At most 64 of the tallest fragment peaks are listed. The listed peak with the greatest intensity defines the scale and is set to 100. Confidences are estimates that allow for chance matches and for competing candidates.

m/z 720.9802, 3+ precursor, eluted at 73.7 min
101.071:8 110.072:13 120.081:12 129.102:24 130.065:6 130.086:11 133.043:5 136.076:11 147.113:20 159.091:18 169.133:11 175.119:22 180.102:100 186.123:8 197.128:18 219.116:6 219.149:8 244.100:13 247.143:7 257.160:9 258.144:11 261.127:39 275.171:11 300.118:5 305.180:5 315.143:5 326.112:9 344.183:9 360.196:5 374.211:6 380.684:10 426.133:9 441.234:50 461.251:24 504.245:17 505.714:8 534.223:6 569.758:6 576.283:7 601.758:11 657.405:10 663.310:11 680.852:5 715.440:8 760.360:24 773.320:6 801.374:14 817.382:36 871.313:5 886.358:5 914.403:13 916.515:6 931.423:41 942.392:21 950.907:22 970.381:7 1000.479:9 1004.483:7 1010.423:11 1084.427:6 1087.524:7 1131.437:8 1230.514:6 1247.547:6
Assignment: LM(+15.99)LQDHC(+57.02)C(+57.02)GVNGPSDWQK
Confidence: very strong
Modifications: oxidation on M2, carbamidomethylation on C7 and carbamidomethylation on C8
Elemental formula: C89H137N27O30S3
Calculated mass: 2159.9187 Da
Cleavages seen: 13 of 17
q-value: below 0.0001
Organism: Mus musculus
Neutral mass: 2159.919 Da
Fragment annotation: imm Q at 101.071, imm H at 110.072, y1-H2O at 129.102, y1-NH3 at 130.086, imm C(cam) at 133.043, y1 at 147.113, imm W at 159.091, b2-CH4SO at 197.128, y2-H2O at 257.160, y2-NH3 at 258.144, b2 at 261.127, y2 at 275.171, int(PSD) at 300.118, int(WQ) at 315.143, b3 at 374.211, y6²⁺ at 380.684, y3 at 461.251, y4 at 576.283, y5 at 663.310, y6 at 760.360, y7 at 817.382, y8 at 931.423, y16-NH3²⁺ at 942.392, y16²⁺ at 950.907, b8-CH4SO at 1010.423, y10 at 1087.524, b9 at 1131.437, b10 at 1230.514, y11 at 1247.547

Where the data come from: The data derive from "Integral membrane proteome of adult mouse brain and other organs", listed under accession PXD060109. The sample originates from Mus musculus. Sample conditions: genotype: wild type; material: bladder; extract: integral membrane fraction (carbonate-extracted); time: adult. Protease for the digest: trypsin.